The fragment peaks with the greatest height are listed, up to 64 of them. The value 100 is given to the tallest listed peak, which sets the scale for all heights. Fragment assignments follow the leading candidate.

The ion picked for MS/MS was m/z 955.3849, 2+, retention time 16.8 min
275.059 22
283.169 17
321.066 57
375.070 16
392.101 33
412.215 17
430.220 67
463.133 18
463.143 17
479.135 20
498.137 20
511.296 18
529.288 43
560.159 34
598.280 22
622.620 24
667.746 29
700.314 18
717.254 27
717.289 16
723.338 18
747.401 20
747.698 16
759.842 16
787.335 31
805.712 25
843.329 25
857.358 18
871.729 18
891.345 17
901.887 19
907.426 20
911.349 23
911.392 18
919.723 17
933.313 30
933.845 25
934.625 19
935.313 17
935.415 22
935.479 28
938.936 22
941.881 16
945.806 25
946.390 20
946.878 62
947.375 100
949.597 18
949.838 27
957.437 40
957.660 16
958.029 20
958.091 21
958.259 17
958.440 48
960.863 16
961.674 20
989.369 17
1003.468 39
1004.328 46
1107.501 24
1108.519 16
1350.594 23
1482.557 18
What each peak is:
  430.220 y4
  529.288 y5 +V
  747.401 y7 +FA
  907.426 y8 +C[+57.0215]
  1107.501 y10 +EA
  759.842 y14++
  321.066 b2 +C[+57.0215]C[+57.0215]
  392.101 b3 +A
  463.143 b4 +A
  560.159 b5 +D[-18.0106]
  412.215 y4-H2O
  946.390 parent-H2O++
  946.878 parent-NH3++
  947.375 parent-NH3++ iso1
Top hit: C[+57.0215]C[+57.0215]AAD[-18.0106]DKEAC[+57.0215]FAVEGPK
Probability correct: 75%
Alternative assignments: C[+57.0215]C[+57.0215]AADD[-18.0106]KEAC[+57.0215]FAVEGPK [15%]; none of these [10%]
Precursor neutral mass: 1908.755 Da

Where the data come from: Conditions of this sample: organism: Macaca fascicularis; material: sperm. Enzymatic digestion was performed using trypsin. The data come from timsTOF Pro.